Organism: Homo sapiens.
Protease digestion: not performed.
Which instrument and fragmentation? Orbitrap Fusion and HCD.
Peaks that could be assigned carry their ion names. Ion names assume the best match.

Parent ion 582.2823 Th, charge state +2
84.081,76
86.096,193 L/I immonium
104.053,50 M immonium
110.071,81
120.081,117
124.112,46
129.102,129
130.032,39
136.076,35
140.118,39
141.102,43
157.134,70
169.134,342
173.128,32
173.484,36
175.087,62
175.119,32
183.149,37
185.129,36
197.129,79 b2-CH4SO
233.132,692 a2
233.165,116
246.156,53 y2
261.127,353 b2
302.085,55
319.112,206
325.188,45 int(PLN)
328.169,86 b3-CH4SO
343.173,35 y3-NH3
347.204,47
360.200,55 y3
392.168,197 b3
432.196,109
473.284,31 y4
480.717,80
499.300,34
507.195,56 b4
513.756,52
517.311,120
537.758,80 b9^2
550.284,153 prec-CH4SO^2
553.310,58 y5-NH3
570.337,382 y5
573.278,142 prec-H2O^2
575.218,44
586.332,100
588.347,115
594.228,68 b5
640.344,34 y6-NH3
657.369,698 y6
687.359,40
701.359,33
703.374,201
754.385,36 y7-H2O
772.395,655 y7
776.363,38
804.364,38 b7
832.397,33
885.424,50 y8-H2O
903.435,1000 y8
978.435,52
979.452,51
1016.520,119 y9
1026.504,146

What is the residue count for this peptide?
10 residues.

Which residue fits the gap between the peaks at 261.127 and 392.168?
gap=131.041; residue=methionine (M); residue mass=131.040

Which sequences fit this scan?
M[Oxidation]LMDSPLNRA, 99%

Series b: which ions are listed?
b2, b3, b4, b5, b7 and b9.

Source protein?
Ribosomal RNA small subunit methyltransferase NEP1 (EMG1, Q92979), residues 94 to 103.

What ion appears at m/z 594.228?
What appears at m/z 594.228 is b5, namely the first 5 residues (MLMDS), charge 1+.